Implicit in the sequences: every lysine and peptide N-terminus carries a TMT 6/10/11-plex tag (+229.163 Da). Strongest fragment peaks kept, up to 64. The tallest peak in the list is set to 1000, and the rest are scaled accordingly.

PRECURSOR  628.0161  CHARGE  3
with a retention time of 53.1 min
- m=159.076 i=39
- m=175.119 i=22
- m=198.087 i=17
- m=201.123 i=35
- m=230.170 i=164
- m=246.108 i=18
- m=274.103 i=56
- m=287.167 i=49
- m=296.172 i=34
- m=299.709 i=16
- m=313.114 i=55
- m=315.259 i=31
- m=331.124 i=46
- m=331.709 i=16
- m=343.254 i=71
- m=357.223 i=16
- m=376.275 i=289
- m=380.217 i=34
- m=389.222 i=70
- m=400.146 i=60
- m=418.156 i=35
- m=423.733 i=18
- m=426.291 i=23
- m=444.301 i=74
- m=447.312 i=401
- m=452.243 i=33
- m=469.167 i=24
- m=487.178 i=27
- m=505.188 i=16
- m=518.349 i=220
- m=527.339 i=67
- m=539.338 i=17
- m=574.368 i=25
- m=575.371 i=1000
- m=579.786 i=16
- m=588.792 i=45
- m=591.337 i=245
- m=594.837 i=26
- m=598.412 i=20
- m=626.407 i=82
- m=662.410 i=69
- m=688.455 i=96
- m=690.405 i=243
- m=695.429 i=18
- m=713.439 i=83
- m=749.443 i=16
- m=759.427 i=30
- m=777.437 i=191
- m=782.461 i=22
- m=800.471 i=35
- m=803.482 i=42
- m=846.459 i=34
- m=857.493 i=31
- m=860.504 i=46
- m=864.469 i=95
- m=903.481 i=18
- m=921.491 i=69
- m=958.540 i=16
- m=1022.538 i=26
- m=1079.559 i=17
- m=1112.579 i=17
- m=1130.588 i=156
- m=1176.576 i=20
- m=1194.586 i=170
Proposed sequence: ITM(+15.99)VSSGTGDIGAAK
Reliability: confident
Modifications: oxidation on M3; Chemical formula: C74[13C]8H142N18[15N]2O27S; Calculated mass: 1881.0283 Da; Precursor mass error: -1.0 ppm; Explained intensity: 85%; Backbone bonds with an ion: 14 of 14; Organism: Drosophila melanogaster
Peak assignments: 159.076: internal GT, 230.170: whole tag, 246.108: internal SGT, 274.103: internal TGD, 315.259: a1, 331.124: internal GTGD, 343.254: b1, 376.275: y1, 426.291: b2-H2O, 444.301: b2, 447.312: y2, 518.349: y3, 527.339: b3-CH4SO, 575.371: y4, 591.337: b3, 626.407: b4-CH4SO, 662.410: a4, 688.455: y5, 690.405: b4, 713.439: b5-CH4SO, 749.443: a5, 759.427: b5-H2O, 777.437: b5, 800.471: b6-CH4SO, 803.482: y6, 846.459: b6-H2O, 857.493: b7-CH4SO, 860.504: y7, 864.469: b6, 903.481: b7-H2O, 921.491: b7, 958.540: b8-CH4SO, 1022.538: b8, 1079.559: b9, 1130.588: b10-CH4SO, 1176.576: b10-H2O, 1194.586: b10

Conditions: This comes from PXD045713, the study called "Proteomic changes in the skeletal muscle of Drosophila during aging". Sample species: Drosophila melanogaster. Sample conditions: run type: fraction series; strain: w1118; material: thorax (skeletal muscle), male; mixed conditions: age 1 week and 8 weeks; fraction: 1. The digesting enzyme was trypsin. The instrument in this experiment was Orbitrap Fusion; ions were fragmented by HCD.